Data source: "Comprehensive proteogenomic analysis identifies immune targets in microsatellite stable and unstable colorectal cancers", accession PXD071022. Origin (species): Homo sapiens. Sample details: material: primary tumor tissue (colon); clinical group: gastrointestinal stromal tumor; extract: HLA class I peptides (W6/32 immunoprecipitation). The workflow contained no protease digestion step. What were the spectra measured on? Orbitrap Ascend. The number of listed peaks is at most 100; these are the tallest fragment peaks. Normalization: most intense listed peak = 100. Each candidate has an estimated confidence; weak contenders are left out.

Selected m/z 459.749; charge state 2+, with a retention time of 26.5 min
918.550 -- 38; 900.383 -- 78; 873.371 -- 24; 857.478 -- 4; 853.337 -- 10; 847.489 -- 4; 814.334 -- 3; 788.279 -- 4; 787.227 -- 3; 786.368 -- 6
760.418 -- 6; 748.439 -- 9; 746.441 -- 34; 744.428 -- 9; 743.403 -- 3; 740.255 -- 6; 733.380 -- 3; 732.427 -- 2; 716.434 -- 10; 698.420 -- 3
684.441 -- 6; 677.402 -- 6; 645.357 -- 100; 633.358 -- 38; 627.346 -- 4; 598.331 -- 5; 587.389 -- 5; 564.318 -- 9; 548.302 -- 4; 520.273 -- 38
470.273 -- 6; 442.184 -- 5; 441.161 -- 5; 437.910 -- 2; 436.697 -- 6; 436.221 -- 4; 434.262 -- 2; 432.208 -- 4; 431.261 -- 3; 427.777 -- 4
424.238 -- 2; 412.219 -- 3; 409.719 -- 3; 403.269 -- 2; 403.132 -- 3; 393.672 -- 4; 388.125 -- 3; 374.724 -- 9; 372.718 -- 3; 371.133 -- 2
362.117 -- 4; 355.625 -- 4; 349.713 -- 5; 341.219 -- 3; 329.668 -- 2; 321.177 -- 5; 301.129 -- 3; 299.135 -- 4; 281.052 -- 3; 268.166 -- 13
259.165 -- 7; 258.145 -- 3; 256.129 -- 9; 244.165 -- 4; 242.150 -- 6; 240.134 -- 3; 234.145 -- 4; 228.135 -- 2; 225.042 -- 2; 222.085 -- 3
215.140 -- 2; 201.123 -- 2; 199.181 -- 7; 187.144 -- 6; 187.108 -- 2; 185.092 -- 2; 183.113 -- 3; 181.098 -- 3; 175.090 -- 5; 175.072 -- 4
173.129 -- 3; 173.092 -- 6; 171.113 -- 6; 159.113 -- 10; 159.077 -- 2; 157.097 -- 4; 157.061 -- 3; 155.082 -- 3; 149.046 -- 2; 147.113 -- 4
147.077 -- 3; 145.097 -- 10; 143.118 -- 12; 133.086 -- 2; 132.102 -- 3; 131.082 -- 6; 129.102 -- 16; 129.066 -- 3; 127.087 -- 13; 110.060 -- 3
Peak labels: 147.113: y1 +K, 234.145: y2 +S, 434.262: y4 +SL, 548.302: y5 +N, 645.357: y6 +P, 744.428: y7 +V, 372.718: y7++, 175.072: b2 +SS, 129.102: y1-H2O, 627.346: y6-H2O, 157.061: b2-H2O, 256.129: b3-H2O, 147.077: a2
Putative peptide: SSVPNSLSK
P(correct): 99%
Runners-up: none found
Modified residues: none | Monoisotopic mass: 917.4818 Da | Share of listed intensity explained: 21% | Protein: DENN domain-containing protein 4C (DENND4C, Q5VZ89) | Location: 1622-1630 | Neutral mass: 917.483 Da | Residues whose order the peaks leave open: S6-L7